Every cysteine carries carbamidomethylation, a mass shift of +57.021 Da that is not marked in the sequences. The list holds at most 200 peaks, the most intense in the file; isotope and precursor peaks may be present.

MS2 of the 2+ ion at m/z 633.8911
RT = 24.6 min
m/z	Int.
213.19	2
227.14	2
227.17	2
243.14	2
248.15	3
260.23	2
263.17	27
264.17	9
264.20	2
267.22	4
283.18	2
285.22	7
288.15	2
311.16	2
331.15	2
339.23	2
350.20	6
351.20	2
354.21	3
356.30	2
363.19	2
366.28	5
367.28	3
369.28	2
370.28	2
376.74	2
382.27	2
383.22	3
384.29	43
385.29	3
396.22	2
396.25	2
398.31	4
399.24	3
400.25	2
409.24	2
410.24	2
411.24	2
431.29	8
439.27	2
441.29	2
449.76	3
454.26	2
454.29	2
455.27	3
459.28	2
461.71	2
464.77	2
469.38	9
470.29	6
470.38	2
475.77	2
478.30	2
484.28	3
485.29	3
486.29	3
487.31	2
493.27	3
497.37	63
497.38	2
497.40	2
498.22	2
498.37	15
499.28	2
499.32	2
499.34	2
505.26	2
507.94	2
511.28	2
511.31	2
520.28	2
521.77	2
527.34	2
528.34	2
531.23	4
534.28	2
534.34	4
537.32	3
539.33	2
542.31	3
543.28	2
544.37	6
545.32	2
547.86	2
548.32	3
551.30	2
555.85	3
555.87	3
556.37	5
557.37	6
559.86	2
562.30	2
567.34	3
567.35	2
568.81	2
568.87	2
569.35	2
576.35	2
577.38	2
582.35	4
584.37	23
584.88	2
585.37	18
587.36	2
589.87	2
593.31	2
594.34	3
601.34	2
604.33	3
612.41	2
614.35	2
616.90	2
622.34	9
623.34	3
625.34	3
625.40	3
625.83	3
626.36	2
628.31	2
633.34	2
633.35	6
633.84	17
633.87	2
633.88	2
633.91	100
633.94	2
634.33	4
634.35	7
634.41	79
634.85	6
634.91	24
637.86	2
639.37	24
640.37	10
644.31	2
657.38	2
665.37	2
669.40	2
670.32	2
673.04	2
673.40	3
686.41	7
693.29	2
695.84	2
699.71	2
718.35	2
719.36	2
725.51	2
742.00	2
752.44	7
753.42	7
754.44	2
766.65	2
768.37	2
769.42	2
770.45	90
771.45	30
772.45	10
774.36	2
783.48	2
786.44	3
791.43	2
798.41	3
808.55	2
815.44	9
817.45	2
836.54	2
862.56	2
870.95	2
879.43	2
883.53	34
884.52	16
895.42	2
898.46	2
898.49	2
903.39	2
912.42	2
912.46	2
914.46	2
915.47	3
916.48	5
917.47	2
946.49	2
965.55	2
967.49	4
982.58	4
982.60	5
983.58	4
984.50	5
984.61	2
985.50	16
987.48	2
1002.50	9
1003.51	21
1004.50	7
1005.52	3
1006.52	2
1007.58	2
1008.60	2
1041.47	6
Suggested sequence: VGKVIPELNGKL
How sure: firm
Other contenders: none in contention
Elemental formula: C58H103N15O16
Calculated mass: 1265.7707 Da
Error: -2.4 ppm
Protein: Glyceraldehyde-3-phosphate dehydrogenase (GAPDH, P04406)
Peptide ends: one end was not made by the enzyme
Order taken from the database: G2-K3, N9-G10, K11-L12
Peak identities: 260.23 = y2 | 267.22 = b3-H2O | 285.22 = b3 | 356.30 = a4 | 366.28 = b4-H2O | 384.29 = b4 | 385.29 = b4 iso1 | 431.29 = y4 | 469.38 = a5 | 497.37 = b5 | 544.37 = y5 | 545.32 = y5 iso1 | 584.37 = y11++ | 594.34 = b6 | 673.40 = y6 | 752.44 = y7-H2O | 770.45 = y7 | 771.45 = y7 iso1 | 836.54 = b8 | 883.53 = y8 | 884.52 = y8 iso1 | 982.60 = y9

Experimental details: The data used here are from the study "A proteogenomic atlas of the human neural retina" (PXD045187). The analysed material came from Homo sapiens. Sample conditions: material: neural retina; clinical group: healthy (no visual impairment). Proteins were digested with chymotrypsin. Source instrument: timsTOF Pro 2. MS2 resolution: low (0.5 m/z tolerance).